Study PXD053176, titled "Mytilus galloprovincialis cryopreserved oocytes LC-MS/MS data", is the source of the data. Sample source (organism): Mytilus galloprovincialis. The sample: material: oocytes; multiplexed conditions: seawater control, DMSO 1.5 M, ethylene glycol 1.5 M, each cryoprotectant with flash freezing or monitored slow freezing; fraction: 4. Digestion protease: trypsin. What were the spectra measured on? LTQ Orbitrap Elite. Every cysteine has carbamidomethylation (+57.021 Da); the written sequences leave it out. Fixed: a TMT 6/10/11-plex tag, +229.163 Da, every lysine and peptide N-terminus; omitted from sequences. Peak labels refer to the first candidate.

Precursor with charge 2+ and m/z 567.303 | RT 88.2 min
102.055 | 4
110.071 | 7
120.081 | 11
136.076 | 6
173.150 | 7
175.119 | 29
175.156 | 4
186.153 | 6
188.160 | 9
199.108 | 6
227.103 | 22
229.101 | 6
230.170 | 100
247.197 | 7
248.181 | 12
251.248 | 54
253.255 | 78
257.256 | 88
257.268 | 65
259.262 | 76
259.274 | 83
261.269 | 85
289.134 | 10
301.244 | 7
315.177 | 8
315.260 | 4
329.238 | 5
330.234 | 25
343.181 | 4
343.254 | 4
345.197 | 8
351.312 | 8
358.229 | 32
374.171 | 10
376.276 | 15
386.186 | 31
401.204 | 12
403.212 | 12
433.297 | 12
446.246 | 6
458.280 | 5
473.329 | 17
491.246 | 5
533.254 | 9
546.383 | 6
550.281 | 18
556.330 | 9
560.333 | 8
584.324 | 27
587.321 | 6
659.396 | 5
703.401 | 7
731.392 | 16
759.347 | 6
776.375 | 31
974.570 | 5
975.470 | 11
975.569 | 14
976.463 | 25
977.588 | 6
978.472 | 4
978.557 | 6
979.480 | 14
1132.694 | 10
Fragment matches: y1 +R (175.119), y3 +PM (403.212), y4 +F (550.281), y6 +PE (776.375), b1 +Q (358.229), b3 +PE (584.324), b4 +F (731.392), y2-NH3 (289.134), y3-NH3 (386.186), y4-NH3 (533.254), y6-NH3 (759.347), a1 (330.234), a3 (556.330), a4 (703.401), int PEF (374.171), imm(E) (102.055), imm(F) (120.081), whole tag (230.170)
Peptide matches:
* QPEFPMR	90%
Matched intensity: 31% | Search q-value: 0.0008 | Source protein: Insulin-like growth factor 2 mRNA-binding protein 1 (MGAL_10B074132, A0A8B6DGX5) | Location: 195-201 | Taxon: Mytilus galloprovincialis | Stretches of unproven order: P2-E3, P5-M6